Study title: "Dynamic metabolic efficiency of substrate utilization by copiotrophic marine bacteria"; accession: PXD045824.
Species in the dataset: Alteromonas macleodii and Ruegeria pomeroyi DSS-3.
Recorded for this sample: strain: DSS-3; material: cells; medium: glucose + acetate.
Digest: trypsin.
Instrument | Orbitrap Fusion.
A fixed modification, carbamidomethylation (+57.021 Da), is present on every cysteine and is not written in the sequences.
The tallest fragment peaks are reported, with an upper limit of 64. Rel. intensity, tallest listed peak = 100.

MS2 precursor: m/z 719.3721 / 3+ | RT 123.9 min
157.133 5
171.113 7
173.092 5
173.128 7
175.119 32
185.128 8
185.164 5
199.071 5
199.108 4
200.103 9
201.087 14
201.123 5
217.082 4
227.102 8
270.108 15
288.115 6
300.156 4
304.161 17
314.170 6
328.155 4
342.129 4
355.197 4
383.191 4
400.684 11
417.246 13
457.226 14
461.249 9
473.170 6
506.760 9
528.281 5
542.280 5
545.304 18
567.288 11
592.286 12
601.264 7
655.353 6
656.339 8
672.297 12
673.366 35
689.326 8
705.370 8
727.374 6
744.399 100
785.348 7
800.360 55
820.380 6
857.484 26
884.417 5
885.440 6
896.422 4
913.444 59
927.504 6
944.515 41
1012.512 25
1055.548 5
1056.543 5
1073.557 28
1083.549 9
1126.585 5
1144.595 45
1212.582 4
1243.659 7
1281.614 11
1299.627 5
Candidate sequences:
  KPEMDAQLVAESIAQQLER	secure, 99%
PTMs: none | Elemental formula: C91H154N26O32S | Monoisotopic mass: 2155.0943 Da | Bonds covered: 15 of 18 | Protein: Small ribosomal subunit protein uS3 (rpsC, Q5LW56) | Location: 108-126 | Species: Ruegeria pomeroyi | Measured neutral mass: 2155.094 Da | Order not shown by the fragments: K1-E3, M4-D5
Marked peaks:
157.133 5 int(IA-CO)
171.113 7 int(VA)
173.092 5 int(AE-CO)
173.128 7 int(SI-CO)
175.119 32 y1
185.128 8 int(IA)
185.164 5 ?
199.071 5 int(ES-H2O)
199.108 4 int(PE-CO)
200.103 9 int(AQ)
201.087 14 int(AE)
201.123 5 int(SI)
217.082 4 int(ES)
227.102 8 int(PE)
270.108 15 ?
288.115 6 ?
300.156 4 int(VAE)
304.161 17 y2
314.170 6 ?
328.155 4 ?
342.129 4 ?
355.197 4 b3
383.191 4 ?
400.684 11 b7++
417.246 13 y3
457.226 14 b8++
461.249 9 ?
473.170 6 int(PEMD)
506.760 9 b9++
528.281 5 y4-NH3
542.280 5 b10++
545.304 18 y4
567.288 11 ?
592.286 12 ?
601.264 7 b5
655.353 6 y5-H2O
656.339 8 y5-NH3
672.297 12 b6
673.366 35 y5
689.326 8 ?
705.370 8 ?
727.374 6 y6-NH3
744.399 100 y6
785.348 7 ?
800.360 55 b7
820.380 6 ?
857.484 26 y7
884.417 5 ?
885.440 6 ?
896.422 4 b8-NH3
913.444 59 b8
927.504 6 ?
944.515 41 y8
1012.512 25 b9
1055.548 5 y9-H2O
1056.543 5 y9-H2O 13C
1073.557 28 y9
1083.549 9 b10
1126.585 5 y10-H2O
1144.595 45 y10
1212.582 4 b11
1243.659 7 y11
1281.614 11 b12-H2O
1299.627 5 b12